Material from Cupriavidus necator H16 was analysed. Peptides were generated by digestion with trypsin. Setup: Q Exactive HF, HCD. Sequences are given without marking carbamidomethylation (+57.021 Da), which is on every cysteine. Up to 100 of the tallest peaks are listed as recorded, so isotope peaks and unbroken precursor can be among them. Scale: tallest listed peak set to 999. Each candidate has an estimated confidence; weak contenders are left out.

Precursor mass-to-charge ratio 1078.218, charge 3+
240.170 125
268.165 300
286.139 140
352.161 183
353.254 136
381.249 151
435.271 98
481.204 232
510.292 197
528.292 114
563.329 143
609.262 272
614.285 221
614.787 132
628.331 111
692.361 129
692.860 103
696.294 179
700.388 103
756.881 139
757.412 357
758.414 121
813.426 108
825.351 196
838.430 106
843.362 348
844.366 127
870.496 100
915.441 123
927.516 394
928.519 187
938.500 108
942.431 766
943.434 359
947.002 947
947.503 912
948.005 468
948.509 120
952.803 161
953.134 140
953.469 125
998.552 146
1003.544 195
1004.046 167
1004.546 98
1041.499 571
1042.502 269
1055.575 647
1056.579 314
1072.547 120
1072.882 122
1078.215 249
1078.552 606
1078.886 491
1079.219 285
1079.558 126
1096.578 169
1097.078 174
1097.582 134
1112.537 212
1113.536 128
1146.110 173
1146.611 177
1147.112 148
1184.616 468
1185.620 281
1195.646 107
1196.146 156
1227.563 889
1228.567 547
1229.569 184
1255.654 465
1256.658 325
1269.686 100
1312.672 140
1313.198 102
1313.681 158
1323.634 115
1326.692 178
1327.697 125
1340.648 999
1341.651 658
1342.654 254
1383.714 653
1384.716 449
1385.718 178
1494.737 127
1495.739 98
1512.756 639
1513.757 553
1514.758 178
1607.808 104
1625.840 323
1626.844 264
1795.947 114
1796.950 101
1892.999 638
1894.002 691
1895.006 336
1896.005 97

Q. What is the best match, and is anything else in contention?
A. VDHEQSFVVADIPGLIEGAAEGAGLGHQFLR
Certainty: confident

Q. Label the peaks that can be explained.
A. 268.165 = internal-IPG | 286.139 = internal-VAD | 352.161 = b3 | 381.249 = internal-IPGL | 435.271 = y3 | 481.204 = b4 | 510.292 = internal-PGLIE | 528.292 = y10^2 | 563.329 = y4 | 609.262 = b5 | 614.285 = b11^2 | 614.787 = b11^2 isotope | 628.331 = y12^2 | 692.361 = y14^2 | 692.860 = y14^2 isotope | 696.294 = b6 | 700.388 = y5 | 756.881 = y15^2 | 757.412 = y6 | 758.414 = y6 isotope | 813.426 = y16^2 | 825.351 = b7-H2O | 843.362 = b7 | 844.366 = b7 isotope | 870.496 = y7 | 927.516 = y8 | 928.519 = y8 isotope | 942.431 = b8 | 943.434 = b8 isotope | 947.002 = y19^2 | 947.503 = y19^2 isotope | 948.005 = y19^2 2nd isotope | 948.509 = y19^2 3rd isotope | 998.552 = y9 | 1003.544 = y20^2 | 1004.046 = y20^2 isotope | 1004.546 = y20^2 2nd isotope | 1041.499 = b9 | 1042.502 = b9 isotope | 1055.575 = y10 | 1056.579 = y10 isotope | 1072.547 = parent-NH3^3 | 1072.882 = parent-NH3^3 isotope | 1078.215 = parent^3 | 1078.552 = parent^3 isotope | 1078.886 = parent^3 2nd isotope | 1079.219 = parent^3 3rd isotope | 1096.578 = y22^2 | 1097.078 = y22^2 isotope | 1097.582 = y22^2 2nd isotope | 1112.537 = b10 | 1113.536 = b10 isotope | 1146.110 = y23^2 | 1146.611 = y23^2 isotope | 1147.112 = y23^2 2nd isotope | 1184.616 = y11 | 1185.620 = y11 isotope | 1195.646 = y24^2 | 1196.146 = y24^2 isotope | 1227.563 = b11 | 1228.567 = b11 isotope | 1229.569 = b11 2nd isotope | 1255.654 = y12 | 1256.658 = y12 isotope | 1326.692 = y13 | 1327.697 = y13 isotope | 1340.648 = b12 | 1341.651 = b12 isotope | 1342.654 = b12 2nd isotope | 1383.714 = y14 | 1384.716 = y14 isotope | 1385.718 = y14 2nd isotope | 1512.756 = y15 | 1513.757 = y15 isotope | 1514.758 = y15 2nd isotope | 1607.808 = b15 | 1625.840 = y16 | 1626.844 = y16 isotope | 1795.947 = y18 | 1796.950 = y18 isotope | 1892.999 = y19 | 1894.002 = y19 isotope | 1895.006 = y19 2nd isotope | 1896.005 = y19 3rd isotope